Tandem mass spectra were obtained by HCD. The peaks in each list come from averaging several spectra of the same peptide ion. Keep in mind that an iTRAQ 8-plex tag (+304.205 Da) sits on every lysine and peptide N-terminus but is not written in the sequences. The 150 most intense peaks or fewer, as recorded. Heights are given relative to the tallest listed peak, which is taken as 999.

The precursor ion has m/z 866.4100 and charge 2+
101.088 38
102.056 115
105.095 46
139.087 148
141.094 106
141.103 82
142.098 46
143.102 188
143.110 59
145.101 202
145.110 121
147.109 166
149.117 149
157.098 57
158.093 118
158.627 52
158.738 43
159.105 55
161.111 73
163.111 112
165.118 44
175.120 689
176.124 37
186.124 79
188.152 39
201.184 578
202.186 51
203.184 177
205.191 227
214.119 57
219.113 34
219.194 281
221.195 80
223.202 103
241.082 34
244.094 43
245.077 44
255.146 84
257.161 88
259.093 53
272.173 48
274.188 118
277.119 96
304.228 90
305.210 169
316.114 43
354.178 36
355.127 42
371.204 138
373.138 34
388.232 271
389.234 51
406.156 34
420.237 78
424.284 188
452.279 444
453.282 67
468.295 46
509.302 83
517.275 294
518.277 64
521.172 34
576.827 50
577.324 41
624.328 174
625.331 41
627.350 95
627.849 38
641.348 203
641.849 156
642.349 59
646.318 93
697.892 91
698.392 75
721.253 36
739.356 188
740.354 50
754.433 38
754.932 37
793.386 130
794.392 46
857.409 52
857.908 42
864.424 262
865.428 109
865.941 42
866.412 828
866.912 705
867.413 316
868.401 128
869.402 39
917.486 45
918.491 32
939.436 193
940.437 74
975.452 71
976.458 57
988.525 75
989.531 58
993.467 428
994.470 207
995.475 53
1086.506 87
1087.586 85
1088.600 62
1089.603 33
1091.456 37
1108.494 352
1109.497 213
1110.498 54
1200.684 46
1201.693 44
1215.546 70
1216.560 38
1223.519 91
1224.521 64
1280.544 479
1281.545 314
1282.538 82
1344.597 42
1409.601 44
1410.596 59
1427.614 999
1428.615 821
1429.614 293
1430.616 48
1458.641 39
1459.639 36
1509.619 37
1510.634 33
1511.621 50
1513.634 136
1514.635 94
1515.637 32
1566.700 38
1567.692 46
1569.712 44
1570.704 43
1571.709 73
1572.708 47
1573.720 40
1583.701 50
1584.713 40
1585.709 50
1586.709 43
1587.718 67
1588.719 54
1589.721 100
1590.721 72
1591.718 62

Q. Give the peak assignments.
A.
| m/z | ion |
|---|---|
| 175.12 | y1 +R |
| 274.19 | y2 +V |
| 388.23 | y3 +N |
| 517.28 | y4 +E |
| 646.32 | y5 +E |
| 793.39 | y6 +F |
| 864.42 | y7 +A |
| 993.47 | y8 +E |
| 1108.49 | y9 +D |
| 1223.52 | y10 +D |
| 1280.54 | y11 +G |
| 452.28 | b1 +F |
| 509.30 | b2 +G |
| 624.33 | b3 +D |
| 739.36 | b4 +D |
| 868.40 | b5 +E |
| 939.44 | b6 +A |
| 1086.51 | b7 +F |
| 1215.55 | b8 +E |
| 1344.60 | b9 +E |
| 1458.64 | b10 +N |
| 158.09 | y1-NH3 |
| 257.16 | y2-NH3 |
| 371.20 | y3-NH3 |
| 975.45 | y8-H2O |
| 1091.46 | y9-NH3 |
| 424.28 | a1 |
| 857.41 | p-H2O++ |
| 866.41 | p++ |
| 186.12 | internal NV-CO |
| 214.12 | internal NV |
| 219.11 | internal AF |
| 241.08 | internal EE-H2O |
| 244.09 | internal EN |
| 245.08 | internal DE |
| 259.09 | internal EE |
| 277.12 | internal FE |
| 316.11 | internal DEA |
| 355.13 | internal EEN-H2O |
| 373.14 | internal EEN |
| 406.16 | internal FEE |
| 102.06 | Imm-E |
| 305.21 | intact tag |
| 176.12 | y1 isotope |
| 389.23 | y3 isotope |
| 453.28 | b1 isotope |
| 518.28 | y4 isotope |
| 625.33 | b3 isotope |
| 740.35 | b4 isotope |
| 794.39 | y6 isotope |
| 857.91 | p-H2O++ isotope |
| 865.43 | y7 isotope |
| 866.91 | p++ isotope |
| 867.41 | p++ 2nd isotope |
| 869.40 | b5 isotope |
| 940.44 | b6 isotope |
| 976.46 | y8-H2O isotope |
| 994.47 | y8 isotope |
| 995.48 | y8 2nd isotope |
| 1109.50 | y9 isotope |
| 1110.50 | y9 2nd isotope |
| 1216.56 | b8 isotope |
| 1224.52 | y10 isotope |
| 1281.55 | y11 isotope |
| 1282.54 | y11 2nd isotope |
| 1459.64 | b10 isotope |

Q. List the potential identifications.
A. FGDDEAFEENVR - 0.99

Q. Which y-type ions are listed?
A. y1, y2, y3, y4, y5, y6, y7, y8, y9, y10 and y11.

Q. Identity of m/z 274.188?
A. The ion at m/z 274.188 is y2, corresponding to the last 2 residues (VR), charge 1+.